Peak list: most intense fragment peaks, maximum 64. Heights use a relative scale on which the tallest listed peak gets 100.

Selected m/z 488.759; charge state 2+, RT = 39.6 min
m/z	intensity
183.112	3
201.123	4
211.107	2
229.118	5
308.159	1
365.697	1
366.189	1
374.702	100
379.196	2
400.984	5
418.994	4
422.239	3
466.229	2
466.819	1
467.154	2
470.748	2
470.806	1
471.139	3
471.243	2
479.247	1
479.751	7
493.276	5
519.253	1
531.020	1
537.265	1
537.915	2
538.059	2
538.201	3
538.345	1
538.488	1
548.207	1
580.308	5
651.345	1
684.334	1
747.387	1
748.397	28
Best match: EVPASAFQK
How sure: 99%
Mods: none; Calculated mass: 975.5025 Da; Explained intensity: 82%; Species: Homo sapiens; Order taken from the database: E1-V2, F7-K9
Interpreted peaks: y3 +FQK = 422.239 | y4 +A = 493.276 | y5 +S = 580.308 | y6 +A = 651.345 | y7 +P = 748.397 | y7++ = 374.702 | b2 +EV = 229.118 | y7-H2O++ = 365.697 | y7-NH3++ = 366.189 | b2-H2O = 211.107 | b3-H2O = 308.159 | b4-H2O = 379.196 | b5-H2O = 466.229 | b6-H2O = 537.265 | b7-H2O = 684.334 | a2 = 201.123 | p-H2O++ = 479.751

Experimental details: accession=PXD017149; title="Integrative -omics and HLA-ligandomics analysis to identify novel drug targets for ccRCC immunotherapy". The material is from Homo sapiens. Conditions of this sample: material: tumor tissue; clinical group: clear cell renal cell carcinoma; extract: HLA class I peptides (W6/32 immunoprecipitation). The peptides went into the measurement without being digested by a protease. Measured on LTQ Orbitrap (CID).